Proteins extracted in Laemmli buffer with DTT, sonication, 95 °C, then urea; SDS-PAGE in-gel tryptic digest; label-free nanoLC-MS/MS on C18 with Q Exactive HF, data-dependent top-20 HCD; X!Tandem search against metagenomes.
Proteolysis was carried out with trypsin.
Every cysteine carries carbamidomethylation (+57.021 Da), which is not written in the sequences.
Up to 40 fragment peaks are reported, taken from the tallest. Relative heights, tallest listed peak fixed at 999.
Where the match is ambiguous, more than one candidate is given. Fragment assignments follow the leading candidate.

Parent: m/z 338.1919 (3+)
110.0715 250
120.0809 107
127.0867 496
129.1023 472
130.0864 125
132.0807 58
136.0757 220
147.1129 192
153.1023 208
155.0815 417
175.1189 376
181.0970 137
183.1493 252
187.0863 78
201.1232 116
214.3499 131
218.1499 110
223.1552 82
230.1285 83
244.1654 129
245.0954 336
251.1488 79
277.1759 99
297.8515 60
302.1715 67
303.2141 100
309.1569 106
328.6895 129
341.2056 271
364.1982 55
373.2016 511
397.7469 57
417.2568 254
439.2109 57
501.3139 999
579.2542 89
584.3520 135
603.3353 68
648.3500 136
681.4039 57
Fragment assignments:
mz,ion
501.3139,y4+
373.2016,y6++
127.0867,a2+
129.1023,y1-H2O+
155.0815,b2+
341.2056,y6-CH4SO++
147.1129,y1+
648.3500,y5+
584.3520,y5-CH4SO+
130.0864,y1-NH3+
303.2141,y2+
681.4039,y6-CH4SO+
364.1982,y6-H2O++
Proposed sequence: GPIPM[Oxidation]PTRK, 0.99
Formula: C44H77N13O12S | Precursor mass error: +0.3 ppm | Cleavages seen: 6 of 8 | Measured neutral mass: 1011.554 Da | Stretches of unproven order: G1-P2, P6-T7